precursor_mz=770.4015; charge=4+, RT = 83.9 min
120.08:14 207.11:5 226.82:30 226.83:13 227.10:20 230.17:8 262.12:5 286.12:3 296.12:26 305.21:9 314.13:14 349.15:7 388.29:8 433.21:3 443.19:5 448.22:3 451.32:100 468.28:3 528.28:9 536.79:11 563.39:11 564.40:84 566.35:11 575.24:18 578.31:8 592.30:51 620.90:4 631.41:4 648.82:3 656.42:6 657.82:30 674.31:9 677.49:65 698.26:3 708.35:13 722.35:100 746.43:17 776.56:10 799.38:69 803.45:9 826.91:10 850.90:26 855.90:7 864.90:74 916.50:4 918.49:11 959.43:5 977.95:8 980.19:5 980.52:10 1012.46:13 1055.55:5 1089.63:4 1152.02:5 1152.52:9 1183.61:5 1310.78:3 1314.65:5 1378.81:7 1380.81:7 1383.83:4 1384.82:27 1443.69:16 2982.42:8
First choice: (+304.21)-NIVDGN(+0.98)HQMEPGMPESFNVLLK(+304.21)
Probability: 0.99
Theoretical neutral mass: 3077.5811 Da
Cleavages seen: 15 of 21
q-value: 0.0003
Precursor neutral mass: 3077.577 Da
Order not fixed by the main ion series: N1-V3, P11-G12, P14-E15, S16-N18
Matched peaks: 722.35 (b10++), 451.32 (y1), 564.40 (y2), 864.90 (b13++), 799.38 (b12++), 677.49 (y3), 592.30 (b8++), 657.82 (b9++), 296.12 (int. PES-H2O), 227.10 (int. EP), 575.24 (int. PESFN), 746.43 (b4), 1443.69 (b10), 314.13 (int. PES), 120.08 (imm. F), 1012.46 (b16-H2O++), 918.49 (b6), 776.56 (y4), 1152.52 (b18++ isotope), 305.21 (intact tag), 674.31 (int. PESFNV), 528.28 (b7++), 803.45 (b5), 977.95 (b15++), 855.90 (b13-H2O++), 349.15 (int. SFN), 1152.02 (b18++), 1314.65 (b9), 1055.55 (b7), 262.12 (int. FN), 1183.61 (b8), 631.41 (b3), 648.82 (b9-H2O++), 448.22 (int. SFNV), 286.12 (int. PGM)

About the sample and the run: Digestion of the proteins employed trypsin. The experiment used Orbitrap Fusion Lumos as its mass spectrometer.